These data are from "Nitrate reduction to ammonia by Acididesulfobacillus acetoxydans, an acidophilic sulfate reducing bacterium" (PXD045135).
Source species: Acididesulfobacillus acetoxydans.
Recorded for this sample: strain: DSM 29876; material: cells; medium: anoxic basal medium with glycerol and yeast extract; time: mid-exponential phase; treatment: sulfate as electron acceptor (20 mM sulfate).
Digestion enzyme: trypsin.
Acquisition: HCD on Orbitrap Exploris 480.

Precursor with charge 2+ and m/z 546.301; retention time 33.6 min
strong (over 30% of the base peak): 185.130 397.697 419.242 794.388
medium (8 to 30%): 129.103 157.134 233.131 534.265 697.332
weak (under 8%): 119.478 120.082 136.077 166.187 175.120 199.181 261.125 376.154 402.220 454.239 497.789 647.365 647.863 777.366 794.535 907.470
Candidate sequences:
  ALIPYDPFR	0.99
Chemical formula: C53H78N12O13 | Calculated monoisotopic mass: 1090.5811 Da | Share of listed intensity explained: 90% | Cleavages seen: 6 of 8 | Source protein: Hsp20/alpha crystallin family (DEACI_1745, A0A8S0X6J1) | Precursor neutral mass: 1090.587 Da
Peaks accounted for:
120.08 F immonium
136.08 Y immonium
157.13 a2+
175.12 y1+
185.13 b2+
233.13 internal PY-CO
261.13 internal PY
376.15 internal PYD
397.70 y6++
419.24 y3+
454.24 y7++
534.27 y4+
697.33 y5+
777.37 y6-NH3+
794.39 y6+
907.47 y7+